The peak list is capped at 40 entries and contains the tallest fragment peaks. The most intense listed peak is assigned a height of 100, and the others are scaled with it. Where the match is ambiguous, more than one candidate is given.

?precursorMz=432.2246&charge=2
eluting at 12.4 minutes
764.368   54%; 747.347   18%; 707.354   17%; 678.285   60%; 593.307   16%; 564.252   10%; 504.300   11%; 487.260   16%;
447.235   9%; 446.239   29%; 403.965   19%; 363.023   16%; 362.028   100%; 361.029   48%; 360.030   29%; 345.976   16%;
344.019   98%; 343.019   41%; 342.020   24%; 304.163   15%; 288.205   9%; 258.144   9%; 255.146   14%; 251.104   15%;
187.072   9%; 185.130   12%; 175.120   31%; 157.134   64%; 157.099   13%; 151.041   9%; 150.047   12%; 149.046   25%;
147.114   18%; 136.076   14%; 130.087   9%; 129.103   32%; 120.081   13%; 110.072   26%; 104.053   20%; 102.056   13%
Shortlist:
* VGNFSSPR: 99%
Modified residues: none | Chemical formula: C37H58N12O12 | Theoretical neutral mass: 862.4297 Da | Error: +5.7 ppm | Intensity explained: 23% | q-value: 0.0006 | Protein match: Thiosulfate sulfurtransferase TUM1 (TUM1, Q08686) | Location: 99-106 | Order not shown by the fragments: S5-P7
Peak identities: {"imm(F)": 120.081, "a2": 129.103, "b2": 157.099, "y1": 175.120, "y2-NH3": 255.146, "y4": 446.239, "y5": 593.307, "y6": 707.354, "y7-NH3": 747.347, "y7": 764.368}

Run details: Sample source (organism): Saccharomyces cerevisiae. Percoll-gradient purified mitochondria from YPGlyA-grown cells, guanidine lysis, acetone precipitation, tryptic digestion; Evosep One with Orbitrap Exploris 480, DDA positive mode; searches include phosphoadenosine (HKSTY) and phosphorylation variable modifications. Experimental condition: material: mitochondria; genotype: wild type; method: Orbitrap Exploris 480, DDA positive mode. Protein cleavage by trypsin. The peptide ions were fragmented by HCD.